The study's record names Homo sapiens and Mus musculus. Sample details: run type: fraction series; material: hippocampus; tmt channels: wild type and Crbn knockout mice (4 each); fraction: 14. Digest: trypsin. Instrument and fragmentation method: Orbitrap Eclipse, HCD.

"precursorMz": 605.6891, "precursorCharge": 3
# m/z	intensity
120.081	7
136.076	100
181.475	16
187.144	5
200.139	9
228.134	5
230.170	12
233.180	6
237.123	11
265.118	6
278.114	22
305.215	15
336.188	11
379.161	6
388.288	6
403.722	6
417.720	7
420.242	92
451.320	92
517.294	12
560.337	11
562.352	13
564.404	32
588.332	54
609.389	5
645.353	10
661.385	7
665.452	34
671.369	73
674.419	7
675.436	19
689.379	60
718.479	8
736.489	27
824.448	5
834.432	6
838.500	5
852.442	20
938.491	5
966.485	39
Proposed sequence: (+304.21)-DPATYNIATLK(+304.21) (0.99)
Mods: a TMTpro tag on the N-terminus and a TMTpro tag on K11
Calculated monoisotopic mass: 1814.0435 Da
Precursor error: +1.1 ppm
Bonds covered: 10 of 10
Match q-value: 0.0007
Observed mass: 1814.045 Da
Fragment annotation: Imm-Y at 136.076, int(NI-CO) at 200.139, int(NI) at 228.134, int(TY-CO) at 237.123, int(TY) at 265.118, int(YN) at 278.114, whole tag at 305.215, int(TYN) at 379.161, b1 at 420.242, y1 at 451.320, b2 at 517.294, a3 at 560.337, y2 at 564.404, b3 at 588.332, a4 at 661.385, y3 at 665.452, b4-H2O at 671.369, b4 at 689.379, y4-H2O at 718.479, y4 at 736.489, a5 at 824.448, b5-H2O at 834.432, b5 at 852.442, a6 at 938.491, b6 at 966.485